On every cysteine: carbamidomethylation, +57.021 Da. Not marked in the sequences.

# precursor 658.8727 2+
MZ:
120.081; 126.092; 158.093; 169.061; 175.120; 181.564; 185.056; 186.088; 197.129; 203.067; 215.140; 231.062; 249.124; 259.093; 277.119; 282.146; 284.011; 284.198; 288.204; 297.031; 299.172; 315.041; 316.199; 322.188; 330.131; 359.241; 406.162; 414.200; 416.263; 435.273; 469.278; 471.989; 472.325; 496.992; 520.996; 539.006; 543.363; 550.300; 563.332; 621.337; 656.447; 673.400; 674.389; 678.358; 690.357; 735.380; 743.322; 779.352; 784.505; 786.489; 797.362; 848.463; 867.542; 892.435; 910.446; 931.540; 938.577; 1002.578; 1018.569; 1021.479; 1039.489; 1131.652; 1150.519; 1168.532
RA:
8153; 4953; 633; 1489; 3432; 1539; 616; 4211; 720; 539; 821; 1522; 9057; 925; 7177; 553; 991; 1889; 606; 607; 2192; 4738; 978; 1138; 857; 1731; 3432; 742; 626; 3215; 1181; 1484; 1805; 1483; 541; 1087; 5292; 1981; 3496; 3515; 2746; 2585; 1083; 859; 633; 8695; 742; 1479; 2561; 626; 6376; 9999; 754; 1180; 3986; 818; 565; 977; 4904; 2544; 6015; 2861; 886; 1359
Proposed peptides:
* GQLK(ac)LGDFGLAR: 99%
Mods: acetylation on K4
Precursor mass error: +4.6 ppm
Share of listed intensity explained: 38%
Backbone bonds with an ion: 9 of 11
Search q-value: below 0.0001
From protein: Cyclin-dependent protein kinase PHO85 (PHO85, P17157)
Species: Saccharomyces cerevisiae
Measured neutral mass: 1315.731 Da
Order not fixed by the main ion series: G1-Q2, L10-A11
Explained peaks: imm(F) 120.081, imm(K(ac)-NH3) 126.092, a2 158.093, b2-NH3 169.061, y1 175.120, b2 186.088, b3-NH3 282.146, b3 299.172, y3 359.241, y4 416.263, b4 469.278, y5 563.332, y6 678.358, y7 735.380, y8 848.463, y9 1018.569, y10 1131.652

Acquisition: Sample from Saccharomyces cerevisiae. Protein digestion was performed with trypsin. Run on Orbitrap Eclipse, fragmented with HCD.